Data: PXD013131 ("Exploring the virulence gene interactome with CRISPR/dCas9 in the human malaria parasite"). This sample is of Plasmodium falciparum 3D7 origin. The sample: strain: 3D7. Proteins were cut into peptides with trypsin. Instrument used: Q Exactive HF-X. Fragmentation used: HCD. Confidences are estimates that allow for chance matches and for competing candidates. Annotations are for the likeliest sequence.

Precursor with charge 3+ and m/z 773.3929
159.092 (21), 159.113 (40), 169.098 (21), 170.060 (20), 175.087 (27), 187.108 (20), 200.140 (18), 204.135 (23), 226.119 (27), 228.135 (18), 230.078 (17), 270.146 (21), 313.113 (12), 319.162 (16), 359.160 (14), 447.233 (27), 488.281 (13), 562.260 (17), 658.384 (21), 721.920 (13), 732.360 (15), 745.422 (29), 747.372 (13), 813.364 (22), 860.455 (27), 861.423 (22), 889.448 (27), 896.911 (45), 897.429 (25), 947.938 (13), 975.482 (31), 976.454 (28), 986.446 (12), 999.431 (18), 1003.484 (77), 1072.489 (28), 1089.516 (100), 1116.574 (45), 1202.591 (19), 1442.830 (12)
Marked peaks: 488.281 [y4]; 658.384 [y6 +GL]; 745.422 [y7 +S]; 860.455 [y8 +D]; 975.482 [y9 +D]; 1089.516 [y10 +N]; 1202.591 [y11 +I]; 747.372 [b6]; 889.448 [b8 +AA]; 1003.484 [b9 +N]; 1116.574 [b10 +L]; 1072.489 [y10-17]; 986.446 [b9-17]; 200.140 [NL-28 internal]; 228.135 [NL internal]; 230.078 [ND internal]
First choice: KENFLDAANLINDDSGLNNLK
Chance of being right: 0.50
Competing matches: KENFLDAANLLNDDSGLNNLK [0.50]